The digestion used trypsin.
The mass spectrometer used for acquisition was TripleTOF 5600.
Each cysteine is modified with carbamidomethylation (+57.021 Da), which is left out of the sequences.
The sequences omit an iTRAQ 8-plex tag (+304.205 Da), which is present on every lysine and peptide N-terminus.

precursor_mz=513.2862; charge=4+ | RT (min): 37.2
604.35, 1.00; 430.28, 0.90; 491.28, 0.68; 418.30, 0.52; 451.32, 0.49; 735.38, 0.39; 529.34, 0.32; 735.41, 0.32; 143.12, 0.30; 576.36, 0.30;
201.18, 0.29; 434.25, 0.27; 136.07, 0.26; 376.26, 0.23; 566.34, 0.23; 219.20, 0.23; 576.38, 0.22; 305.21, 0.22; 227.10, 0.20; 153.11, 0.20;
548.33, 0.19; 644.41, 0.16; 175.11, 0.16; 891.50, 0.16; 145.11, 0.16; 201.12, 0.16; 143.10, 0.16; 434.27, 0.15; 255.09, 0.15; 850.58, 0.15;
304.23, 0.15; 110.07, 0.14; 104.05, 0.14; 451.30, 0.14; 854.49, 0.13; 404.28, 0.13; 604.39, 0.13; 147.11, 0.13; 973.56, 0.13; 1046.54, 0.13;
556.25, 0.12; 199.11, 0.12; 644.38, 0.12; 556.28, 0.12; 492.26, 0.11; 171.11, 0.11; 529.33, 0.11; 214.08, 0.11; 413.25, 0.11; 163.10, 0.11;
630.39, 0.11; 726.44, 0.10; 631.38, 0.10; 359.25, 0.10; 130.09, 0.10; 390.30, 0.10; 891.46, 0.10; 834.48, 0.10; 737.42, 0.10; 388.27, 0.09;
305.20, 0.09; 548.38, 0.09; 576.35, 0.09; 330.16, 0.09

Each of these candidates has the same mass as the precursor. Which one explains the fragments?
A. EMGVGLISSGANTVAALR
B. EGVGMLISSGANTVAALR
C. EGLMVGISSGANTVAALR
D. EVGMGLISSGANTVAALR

Candidate C. Matches among the b and y ions: 7 for A, 8 for B, 11 for C and 7 for D.

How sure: 0.99
Fragment matches: 104.05 -> M immonium | 305.21 -> cleaved tag | 359.25 -> y3 | 413.25 -> y4-17 | 430.28 -> y4 | 434.25 -> b1 | 491.28 -> b2 | 529.34 -> y5 | 576.36 -> a3 | 604.35 -> b3 | 630.39 -> y6 | 735.41 -> b4 | 834.48 -> b5 | 854.49 -> y9-18 | 891.50 -> b6 | 1046.54 -> y11